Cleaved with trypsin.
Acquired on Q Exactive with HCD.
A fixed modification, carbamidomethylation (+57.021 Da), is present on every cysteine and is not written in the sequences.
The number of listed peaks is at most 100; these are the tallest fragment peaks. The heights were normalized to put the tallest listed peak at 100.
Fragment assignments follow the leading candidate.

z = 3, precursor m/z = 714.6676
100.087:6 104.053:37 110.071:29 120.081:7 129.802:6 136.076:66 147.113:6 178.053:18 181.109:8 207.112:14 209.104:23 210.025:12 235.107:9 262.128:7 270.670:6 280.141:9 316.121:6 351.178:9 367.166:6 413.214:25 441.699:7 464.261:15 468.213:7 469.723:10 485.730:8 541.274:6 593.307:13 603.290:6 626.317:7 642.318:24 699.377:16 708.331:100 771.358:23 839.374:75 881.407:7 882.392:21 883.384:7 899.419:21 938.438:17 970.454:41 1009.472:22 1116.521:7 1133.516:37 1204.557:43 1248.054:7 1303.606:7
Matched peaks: immonium M at 104.05, immonium H at 110.07, immonium Y at 136.08, y1+ at 147.11, a2+ at 181.11, y3++ at 207.11, b2+ at 209.10, internal AY at 235.11, b3-H2O+ at 262.13, b3+ at 280.14, b4+ at 351.18, y3+ at 413.21, y7-NH3++ at 441.70, b5+ at 464.26, b9++ at 469.72, y8++ at 485.73, y4+ at 541.27, b6+ at 593.31, y5+ at 642.32, b7+ at 708.33, y6+ at 771.36, b8+ at 839.37, y7-H2O+ at 881.41, y7-NH3+ at 882.39, y7+ at 899.42, b9+ at 938.44, y8+ at 970.45, b10+ at 1009.47, y9+ at 1133.52, y10+ at 1204.56, y11+ at 1303.61
Best match: HAAAIEDMVAYAQETQHEK (0.99)
Modified residues: none
Chemical formula: C91H140N26O32S
Backbone bonds with an ion: 16 of 18
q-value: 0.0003
Precursor neutral mass: 2140.981 Da